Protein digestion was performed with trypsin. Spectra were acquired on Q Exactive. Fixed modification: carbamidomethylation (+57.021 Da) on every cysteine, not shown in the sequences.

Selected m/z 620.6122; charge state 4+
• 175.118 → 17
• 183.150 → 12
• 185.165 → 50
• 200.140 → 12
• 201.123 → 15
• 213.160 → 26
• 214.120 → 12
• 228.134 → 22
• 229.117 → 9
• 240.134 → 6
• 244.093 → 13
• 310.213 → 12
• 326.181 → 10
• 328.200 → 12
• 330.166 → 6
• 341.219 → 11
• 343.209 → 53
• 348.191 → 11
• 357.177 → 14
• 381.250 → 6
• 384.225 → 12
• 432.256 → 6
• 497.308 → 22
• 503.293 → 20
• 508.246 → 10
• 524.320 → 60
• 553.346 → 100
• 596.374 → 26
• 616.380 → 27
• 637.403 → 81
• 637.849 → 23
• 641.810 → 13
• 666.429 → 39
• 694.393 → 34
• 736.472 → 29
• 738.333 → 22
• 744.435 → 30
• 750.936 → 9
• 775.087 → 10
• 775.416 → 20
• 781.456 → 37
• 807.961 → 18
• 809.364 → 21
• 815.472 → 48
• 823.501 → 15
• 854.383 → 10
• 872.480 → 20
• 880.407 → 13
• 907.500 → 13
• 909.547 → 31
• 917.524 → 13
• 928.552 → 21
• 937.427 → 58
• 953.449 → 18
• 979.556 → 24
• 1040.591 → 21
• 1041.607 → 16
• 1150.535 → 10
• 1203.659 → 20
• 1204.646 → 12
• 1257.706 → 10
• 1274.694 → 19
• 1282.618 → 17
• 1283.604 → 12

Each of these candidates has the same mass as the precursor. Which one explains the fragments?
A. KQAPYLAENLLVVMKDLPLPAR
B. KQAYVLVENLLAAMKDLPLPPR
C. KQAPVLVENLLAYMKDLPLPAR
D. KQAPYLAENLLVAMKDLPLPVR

C fits best.

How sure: 90%
Identified fragments: 175.118 (y(1)+), 185.165 (internal-VL-CO), 200.140 (internal-NL-CO), 201.123 (internal-VE-CO), 213.160 (internal-VL), 228.134 (internal-NL), 229.117 (internal-VE), 240.134 (b(2)-NH3+), 244.093 (internal-EN), 310.213 (internal-PVL), 326.181 (y(3)-NH3+), 328.200 (b(3)+), 341.219 (internal-NLL), 343.209 (y(3)+), 348.191 (internal-LAY), 357.177 (internal-ENL), 381.250 (internal-APVL), 524.320 (b(5)+), 553.346 (y(5)+), 637.403 (b(6)+), 637.849 (y(11)++), 666.429 (y(6)+), 694.393 (y(12)++), 736.472 (b(7)+), 750.936 (y(13)++), 781.456 (y(7)+), 807.961 (y(14)++), 872.480 (y(15)++), 907.500 (b(16)++), 909.547 (y(8)+), 979.556 (b(9)+), 1040.591 (y(9)+), 1203.659 (y(10)+), 1274.694 (y(11)+)
Looks chimeric with: GVTDCLGHVAVLTDLLAQLAERK/4 at m/z 620.59, with 432.256 (y(3)+), 503.293 (y(4)+), 616.380 (y(5)+), 744.435 (y(6)+), 815.472 (y(7)+), 928.552 (y(8)+)